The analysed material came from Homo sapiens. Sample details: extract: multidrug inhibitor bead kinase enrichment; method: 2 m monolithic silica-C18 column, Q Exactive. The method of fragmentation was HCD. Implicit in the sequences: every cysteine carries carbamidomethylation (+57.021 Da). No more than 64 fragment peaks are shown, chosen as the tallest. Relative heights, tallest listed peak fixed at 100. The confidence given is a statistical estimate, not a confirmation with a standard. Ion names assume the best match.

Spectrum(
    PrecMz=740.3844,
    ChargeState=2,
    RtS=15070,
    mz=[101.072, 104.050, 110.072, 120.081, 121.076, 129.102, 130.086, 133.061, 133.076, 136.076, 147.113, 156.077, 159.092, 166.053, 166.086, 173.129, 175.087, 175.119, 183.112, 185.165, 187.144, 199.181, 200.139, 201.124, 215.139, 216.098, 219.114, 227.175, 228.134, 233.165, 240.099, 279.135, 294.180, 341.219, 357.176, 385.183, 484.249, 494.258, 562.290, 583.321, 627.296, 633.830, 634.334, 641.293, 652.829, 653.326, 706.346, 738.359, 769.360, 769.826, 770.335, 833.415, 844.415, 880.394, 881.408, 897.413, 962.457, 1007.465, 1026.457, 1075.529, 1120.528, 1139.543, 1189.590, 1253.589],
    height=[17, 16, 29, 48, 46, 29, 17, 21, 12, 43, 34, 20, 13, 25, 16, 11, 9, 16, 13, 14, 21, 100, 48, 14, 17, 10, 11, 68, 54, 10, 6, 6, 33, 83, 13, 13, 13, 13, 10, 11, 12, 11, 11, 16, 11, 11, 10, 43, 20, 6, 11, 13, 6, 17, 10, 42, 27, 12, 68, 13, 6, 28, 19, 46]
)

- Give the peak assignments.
  147.11  y1 +K
294.18  y2 +F
494.26  y4 +AE
641.29  y5 +M[Oxidation]
769.36  y6 +Q
385.18  y6^2+
897.41  y7 +Q
1026.46  y8 +E
1139.54  y9 +L
1253.59  y10 +N
627.30  y10^2+
227.18  b2 +IL
341.22  b3 +N
129.10  y1-18
130.09  y1-17
833.42  y7-64
880.39  y7-17
962.46  y8-64
1189.59  y10-64
199.18  a2
200.14  int(LN-28)
228.13  int(LN)
357.18  int(NLE)
101.07  immonium Q
120.08  immonium F

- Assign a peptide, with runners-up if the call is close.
  ILNLEQQM[Oxidation]AEFK
Chance of being right: 99%

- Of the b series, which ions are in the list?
  b2 and b3.